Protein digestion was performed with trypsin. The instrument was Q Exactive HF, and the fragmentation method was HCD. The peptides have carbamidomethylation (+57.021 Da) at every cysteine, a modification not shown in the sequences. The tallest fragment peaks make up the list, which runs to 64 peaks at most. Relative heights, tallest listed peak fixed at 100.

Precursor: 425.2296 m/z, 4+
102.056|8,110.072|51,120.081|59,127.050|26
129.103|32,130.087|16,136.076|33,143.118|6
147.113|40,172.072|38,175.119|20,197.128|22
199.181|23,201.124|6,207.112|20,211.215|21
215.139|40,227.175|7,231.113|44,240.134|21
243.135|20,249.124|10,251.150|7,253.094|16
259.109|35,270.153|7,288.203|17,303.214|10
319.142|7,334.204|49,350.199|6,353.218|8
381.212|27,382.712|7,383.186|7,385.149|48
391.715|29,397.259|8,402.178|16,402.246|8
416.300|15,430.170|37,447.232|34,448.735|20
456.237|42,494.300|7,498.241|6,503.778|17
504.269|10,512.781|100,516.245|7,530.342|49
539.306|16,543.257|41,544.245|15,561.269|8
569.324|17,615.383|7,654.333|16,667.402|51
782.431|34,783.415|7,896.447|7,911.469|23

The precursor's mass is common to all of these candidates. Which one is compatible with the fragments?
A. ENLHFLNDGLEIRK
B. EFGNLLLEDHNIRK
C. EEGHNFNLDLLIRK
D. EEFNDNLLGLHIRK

The peptide is EFGNLLLEDHNIRK (B). Matches (b and y ions) = 3 for A, 13 for B, 3 for C and 3 for D.

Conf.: confident
What each peak is: 102.056 a1 | 110.072 imm(H) | 120.081 imm(F) | 129.103 y1-18 | 130.087 y1-17 | 147.113 y1 | 172.072 int. GN | 199.181 int. LL-28 | 215.139 int. LE-28 | 227.175 int. LL | 243.135 int. LE | 249.124 a2 | 253.094 int. DH | 259.109 b2-18 | 303.214 y2 | 319.142 int. FGN | 334.204 y5^2 | 382.712 y6-18^2 | 391.715 y6^2 | 416.300 y3 | 430.170 b4-18 | 447.232 y7-18^2 | 456.237 y7^2 | 503.778 y8-18^2 | 504.269 y8-17^2 | 512.781 y8^2 | 530.342 y4 | 543.257 b5-18 | 544.245 b5-17 | 561.269 b5 | 569.324 y9^2 | 667.402 y5 | 782.431 y6 | 911.469 y7